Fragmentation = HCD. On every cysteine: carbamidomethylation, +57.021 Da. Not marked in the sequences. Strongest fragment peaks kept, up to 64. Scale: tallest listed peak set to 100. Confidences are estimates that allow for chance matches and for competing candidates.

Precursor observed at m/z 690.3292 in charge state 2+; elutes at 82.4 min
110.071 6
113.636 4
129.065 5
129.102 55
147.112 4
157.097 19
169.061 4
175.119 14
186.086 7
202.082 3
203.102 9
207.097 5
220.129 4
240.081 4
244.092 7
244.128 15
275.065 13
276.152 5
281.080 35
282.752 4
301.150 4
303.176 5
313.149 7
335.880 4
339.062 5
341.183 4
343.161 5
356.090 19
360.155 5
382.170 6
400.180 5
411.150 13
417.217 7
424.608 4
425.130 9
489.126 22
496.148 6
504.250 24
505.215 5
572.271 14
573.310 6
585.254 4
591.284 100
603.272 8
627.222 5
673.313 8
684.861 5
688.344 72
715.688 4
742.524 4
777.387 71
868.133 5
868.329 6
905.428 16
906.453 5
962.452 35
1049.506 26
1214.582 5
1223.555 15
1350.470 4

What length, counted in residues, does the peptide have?
The peptide is 14 residues long.

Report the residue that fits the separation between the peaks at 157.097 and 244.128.
That is a gap of 87.031, so it matches serine (S) (residue mass 87.032).

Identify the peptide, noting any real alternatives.
#1 GVSSSGQSVSSNQR: 99%

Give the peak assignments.
* 129.102 = a2
* 157.097 = b2
* 175.119 = y1
* 186.086 = internal GQ
* 202.082 = internal SN
* 244.128 = b3
* 303.176 = y2
* 313.149 = b4-H2O
* 400.180 = b5-H2O
* 417.217 = y3
* 504.250 = y4
* 585.254 = b7-H2O
* 591.284 = y5
* 603.272 = b7
* 777.387 = y7
* 905.428 = y8
* 962.452 = y9
* 1049.506 = y10
* 1223.555 = y12

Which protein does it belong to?
Corneodesmosin (CDSN, Q15517), residues 203 to 216.

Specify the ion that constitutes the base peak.
The peak at m/z 591.284 is assigned to y5, which represents the last 5 residues (SSNQR), charge 1+.